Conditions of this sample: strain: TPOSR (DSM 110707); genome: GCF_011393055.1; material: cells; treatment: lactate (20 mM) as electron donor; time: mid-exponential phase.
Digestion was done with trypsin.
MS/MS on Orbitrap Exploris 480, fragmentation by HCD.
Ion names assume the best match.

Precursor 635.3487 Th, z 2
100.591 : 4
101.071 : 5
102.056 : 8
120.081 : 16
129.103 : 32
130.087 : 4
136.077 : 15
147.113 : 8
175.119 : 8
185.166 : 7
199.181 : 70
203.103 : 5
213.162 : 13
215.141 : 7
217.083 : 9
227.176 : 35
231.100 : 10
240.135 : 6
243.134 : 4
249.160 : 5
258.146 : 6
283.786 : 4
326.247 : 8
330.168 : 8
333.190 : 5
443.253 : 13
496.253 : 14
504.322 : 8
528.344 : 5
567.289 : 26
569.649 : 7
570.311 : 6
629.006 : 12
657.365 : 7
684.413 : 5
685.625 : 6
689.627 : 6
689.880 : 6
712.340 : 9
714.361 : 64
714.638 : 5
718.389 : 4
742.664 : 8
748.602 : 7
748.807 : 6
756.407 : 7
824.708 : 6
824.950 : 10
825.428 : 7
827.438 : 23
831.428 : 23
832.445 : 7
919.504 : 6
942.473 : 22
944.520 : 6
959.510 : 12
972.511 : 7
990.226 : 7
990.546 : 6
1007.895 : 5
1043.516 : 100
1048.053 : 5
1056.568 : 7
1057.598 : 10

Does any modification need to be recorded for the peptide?
Nope.

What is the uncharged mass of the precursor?
Multiplying (m/z − 1.00728) by 2 gives a neutral mass of 1268.683 Da.

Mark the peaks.
120.081: Imm-F
136.077: Imm-Y
175.119: y1
199.181: a2
215.141: internal IT
217.083: internal TD
227.176: b2
330.168: internal ITD
333.190: y3
443.253: b4
496.253: y4
567.289: y5
714.361: y6
827.438: y7
919.504: b8-H2O
942.473: y8
990.546: b9-H2O
1043.516: y9

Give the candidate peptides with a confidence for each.
* LITDIFAYASR, confident

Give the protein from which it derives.
Methylmalonyl-CoA mutase (GFC01_06205, A0A6N7IQJ7, Desulfofundulus thermobenzoicus), residues 206 to 216; the same sequence is also encoded elsewhere (other genes: 1).